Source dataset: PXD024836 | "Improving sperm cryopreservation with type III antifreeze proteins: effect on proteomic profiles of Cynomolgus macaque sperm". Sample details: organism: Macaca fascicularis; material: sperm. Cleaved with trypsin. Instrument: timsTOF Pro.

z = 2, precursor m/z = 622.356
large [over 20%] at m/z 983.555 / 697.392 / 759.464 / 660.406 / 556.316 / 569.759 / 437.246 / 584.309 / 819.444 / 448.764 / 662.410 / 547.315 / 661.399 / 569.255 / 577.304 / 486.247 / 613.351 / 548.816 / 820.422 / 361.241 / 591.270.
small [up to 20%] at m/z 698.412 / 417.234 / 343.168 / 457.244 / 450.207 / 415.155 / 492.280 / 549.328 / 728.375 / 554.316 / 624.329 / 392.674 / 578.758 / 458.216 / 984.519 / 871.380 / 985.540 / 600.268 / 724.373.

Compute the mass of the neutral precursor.
1242.697 Da, obtained as 2 × (m/z − 1.00728).

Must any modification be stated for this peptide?
Nope.

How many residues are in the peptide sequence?
10 residues.

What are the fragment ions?
361.24 y3 +TLK, 547.32 y4 +W, 759.46 y6 +VI, 448.76 y7(2+) +H, 983.56 y8 +S, 492.28 y8(2+), 548.82 y9(2+) +I, 584.31 b5, 697.39 b6 +I, 984.52 b8 +WT, 556.32 a5, 613.35 precursor-H2O(2+), 437.25 ISHV internal

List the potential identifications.
FISHVIWTLK, probability 99%

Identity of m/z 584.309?
The peak at m/z 584.309 comes from b5, that is, the first 5 residues (FISHV), charge 1+.

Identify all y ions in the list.
y3, y4, y6, y7, y8 and y9.

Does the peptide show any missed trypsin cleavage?
No.